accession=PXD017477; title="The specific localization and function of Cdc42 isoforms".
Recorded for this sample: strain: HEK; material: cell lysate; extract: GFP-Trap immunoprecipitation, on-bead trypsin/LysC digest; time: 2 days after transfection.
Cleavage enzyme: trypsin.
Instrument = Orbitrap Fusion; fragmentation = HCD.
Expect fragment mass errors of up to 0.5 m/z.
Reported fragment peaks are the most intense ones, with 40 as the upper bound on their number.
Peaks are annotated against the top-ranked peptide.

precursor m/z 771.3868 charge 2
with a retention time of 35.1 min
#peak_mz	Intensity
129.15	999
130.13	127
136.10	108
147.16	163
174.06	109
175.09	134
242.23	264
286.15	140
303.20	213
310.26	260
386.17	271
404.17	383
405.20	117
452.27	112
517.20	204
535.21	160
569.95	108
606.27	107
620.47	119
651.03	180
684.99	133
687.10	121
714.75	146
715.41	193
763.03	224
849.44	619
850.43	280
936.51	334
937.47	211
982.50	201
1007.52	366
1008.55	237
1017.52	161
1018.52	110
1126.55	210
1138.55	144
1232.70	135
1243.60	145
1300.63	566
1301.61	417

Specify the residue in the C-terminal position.
Lysine, symbol K.

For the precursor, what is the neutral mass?
(m/z − 1.00728) × 2 = 1540.759 Da.

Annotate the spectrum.
147.16 (y1 +K), 310.26 (y2 +Y), 452.27 (y7++), 1017.52 (y9 +GG), 1243.60 (y11 +PE), 1300.63 (y12 +G), 651.03 (y12++), 242.23 (b2 +LK), 1232.70 (b12), 129.15 (y1-H2O), 136.10 (imm(Y)), 1018.52 (y9 isotope), 1301.61 (y12 isotope)

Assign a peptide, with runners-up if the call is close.
1) LKGPEGGSEMFVYK (99%)

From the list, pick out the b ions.
b2 and b12.

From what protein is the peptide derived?
Rho guanine nucleotide exchange factor 40 (ARHGEF40, Q8TER5), residues 1303 to 1316.

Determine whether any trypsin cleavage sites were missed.
1 (after K2).

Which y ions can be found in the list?
y1, y2, y7, y9, y11 and y12.